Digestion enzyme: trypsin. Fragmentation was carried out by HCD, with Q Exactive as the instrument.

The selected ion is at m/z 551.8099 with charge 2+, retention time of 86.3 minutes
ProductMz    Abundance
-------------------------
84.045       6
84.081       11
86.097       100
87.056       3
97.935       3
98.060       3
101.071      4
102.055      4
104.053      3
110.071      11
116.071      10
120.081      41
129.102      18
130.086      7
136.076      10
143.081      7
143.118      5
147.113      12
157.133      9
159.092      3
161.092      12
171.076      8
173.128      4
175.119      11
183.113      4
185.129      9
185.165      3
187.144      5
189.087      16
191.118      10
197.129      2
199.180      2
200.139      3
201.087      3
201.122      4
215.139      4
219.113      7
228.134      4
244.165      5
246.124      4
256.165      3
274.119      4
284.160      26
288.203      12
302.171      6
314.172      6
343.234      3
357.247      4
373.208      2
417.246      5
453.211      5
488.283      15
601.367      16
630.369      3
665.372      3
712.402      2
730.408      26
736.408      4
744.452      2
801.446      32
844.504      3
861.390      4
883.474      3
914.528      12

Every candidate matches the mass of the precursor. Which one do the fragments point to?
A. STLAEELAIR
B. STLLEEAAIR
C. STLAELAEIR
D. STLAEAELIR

C - STLAELAEIR.

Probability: 0.99
Fragment ions:
84.045  imm. E-H2O
86.097  imm. L/I
102.055  imm. E
157.133  internal-LA-CO
161.092  a2
171.076  b2-H2O
175.119  y1
185.129  internal-LA
187.144  internal-TL-CO
189.087  b2
197.129  internal-TL-H2O
201.087  internal-AE
215.139  internal-TL
284.160  b3-H2O
288.203  y2
302.171  b3
314.172  internal-LAE
373.208  b4
417.246  y3
488.283  y4
601.367  y5
712.402  y6-H2O
730.408  y6
801.446  y7
914.528  y8